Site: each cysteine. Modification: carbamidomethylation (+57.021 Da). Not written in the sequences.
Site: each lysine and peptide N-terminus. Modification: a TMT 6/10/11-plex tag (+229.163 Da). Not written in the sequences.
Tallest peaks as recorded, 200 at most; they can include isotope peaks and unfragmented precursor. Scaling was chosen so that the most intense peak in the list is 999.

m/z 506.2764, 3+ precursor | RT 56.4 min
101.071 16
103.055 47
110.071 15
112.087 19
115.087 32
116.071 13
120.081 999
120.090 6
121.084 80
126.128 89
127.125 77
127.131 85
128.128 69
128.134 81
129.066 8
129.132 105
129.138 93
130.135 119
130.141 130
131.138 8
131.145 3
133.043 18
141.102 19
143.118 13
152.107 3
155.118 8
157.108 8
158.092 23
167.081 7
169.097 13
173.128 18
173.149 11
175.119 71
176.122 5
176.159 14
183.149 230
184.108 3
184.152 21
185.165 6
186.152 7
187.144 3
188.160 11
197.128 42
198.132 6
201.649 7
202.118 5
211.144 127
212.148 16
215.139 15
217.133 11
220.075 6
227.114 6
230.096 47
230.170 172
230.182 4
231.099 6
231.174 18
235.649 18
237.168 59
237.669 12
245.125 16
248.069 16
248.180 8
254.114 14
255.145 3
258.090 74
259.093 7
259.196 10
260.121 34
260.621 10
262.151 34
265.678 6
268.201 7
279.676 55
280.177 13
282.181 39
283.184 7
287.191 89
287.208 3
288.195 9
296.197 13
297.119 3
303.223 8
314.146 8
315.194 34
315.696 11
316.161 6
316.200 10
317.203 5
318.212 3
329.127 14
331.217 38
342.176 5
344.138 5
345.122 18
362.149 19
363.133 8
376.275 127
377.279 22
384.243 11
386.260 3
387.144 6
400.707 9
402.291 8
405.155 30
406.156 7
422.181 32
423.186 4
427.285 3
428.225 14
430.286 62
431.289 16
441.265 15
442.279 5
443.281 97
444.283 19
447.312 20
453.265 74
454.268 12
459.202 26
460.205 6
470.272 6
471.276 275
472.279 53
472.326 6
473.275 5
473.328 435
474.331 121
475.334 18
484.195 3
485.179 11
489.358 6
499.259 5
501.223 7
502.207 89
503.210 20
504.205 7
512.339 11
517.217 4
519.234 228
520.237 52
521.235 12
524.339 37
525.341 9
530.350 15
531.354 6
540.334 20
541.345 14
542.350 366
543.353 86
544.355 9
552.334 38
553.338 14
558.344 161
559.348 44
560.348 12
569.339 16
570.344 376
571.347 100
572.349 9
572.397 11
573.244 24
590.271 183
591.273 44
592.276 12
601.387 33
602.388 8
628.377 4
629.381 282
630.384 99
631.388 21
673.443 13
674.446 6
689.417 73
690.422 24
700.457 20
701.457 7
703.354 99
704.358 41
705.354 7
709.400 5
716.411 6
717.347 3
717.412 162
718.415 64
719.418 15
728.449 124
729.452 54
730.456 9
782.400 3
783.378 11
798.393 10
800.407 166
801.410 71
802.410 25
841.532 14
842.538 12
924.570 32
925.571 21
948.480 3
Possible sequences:
* GPSVFPLAPCSR, very high, 99%
Mods: only the fixed ones
Calculated mass: 1515.8071 Da
Error: +0.2 ppm
Share of listed intensity explained: 69%
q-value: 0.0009
Observed mass: 1515.807 Da
Ion assignments: 112.087 = immonium R-NH3; 120.081 = immonium F; 121.084 = immonium F isotope; 126.128 = tag reporter; 127.125 = tag reporter; 127.131 = tag reporter; 128.128 = tag reporter; 128.134 = tag reporter; 129.132 = tag reporter; 129.138 = tag reporter; 130.135 = tag reporter; 130.141 = tag reporter; 131.138 = tag reporter; 131.145 = tag reporter; 133.043 = immonium C(cam); 141.102 = internal AP-CO; 157.108 = y1-H2O; 158.092 = y1-NH3; 169.097 = internal AP; 175.119 = y1; 176.122 = y1 isotope; 183.149 = internal PL-CO; 184.152 = internal PL-CO isotope; 211.144 = internal PL; 212.148 = internal PL isotope; 220.075 = internal CS-CO; 230.096 = internal PC-CO; 230.170 = whole tag; 231.099 = internal PC-CO isotope; 231.174 = whole tag isotope; 245.125 = y2-NH3; 248.069 = internal CS; 258.090 = internal PC; 259.093 = internal PC isotope; 259.196 = a1; 260.121 = y4++; 260.621 = y4++ isotope; 262.151 = y2; 282.181 = internal PLA; 283.184 = internal PLA isotope; 287.191 = b1; 288.195 = b1 isotope; 329.127 = internal APC; 345.122 = internal PCS; 384.243 = b2; 400.707 = y7++; 405.155 = y3-NH3; 406.156 = y3-NH3 isotope; 422.181 = y3; 423.186 = y3 isotope; 443.281 = a3; 444.283 = a3 isotope; 453.265 = b3-H2O; 454.268 = b3-H2O isotope; 471.276 = b3; 472.279 = b3 isotope; 501.223 = y4-H2O; 502.207 = y4-NH3; 503.210 = y4-NH3 isotope; 519.234 = y4; 520.237 = y4 isotope; 542.350 = a4; 543.353 = a4 isotope; 544.355 = a4 2nd isotope; 552.334 = b4-H2O; 553.338 = b4-H2O isotope; 570.344 = b4; 571.347 = b4 isotope; 572.349 = b4 2nd isotope; 573.244 = y5-NH3; 590.271 = y5; 591.273 = y5 isotope; 592.276 = y5 2nd isotope; 689.417 = a5; 690.422 = a5 isotope; 703.354 = y6; 704.358 = y6 isotope; 717.412 = b5; 718.415 = b5 isotope; 719.418 = b5 2nd isotope; 782.400 = y7-H2O; 783.378 = y7-NH3; 800.407 = y7; 801.410 = y7 isotope; 802.410 = y7 2nd isotope

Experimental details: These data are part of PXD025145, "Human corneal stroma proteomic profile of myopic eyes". Origin (species): Homo sapiens. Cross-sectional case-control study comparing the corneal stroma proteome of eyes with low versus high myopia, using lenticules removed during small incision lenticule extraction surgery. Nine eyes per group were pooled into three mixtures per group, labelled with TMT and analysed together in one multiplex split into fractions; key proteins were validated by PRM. Recorded for this sample: run type: fraction series; material: corneal stroma tissue (surgical lenticule); clinical group: myopia; tmt channels: low myopia (3 pools) and high myopia (3 pools); fraction: fraction 14. Proteolytic enzyme: trypsin. The measurements used Q Exactive as the mass spectrometer and HCD for fragmentation.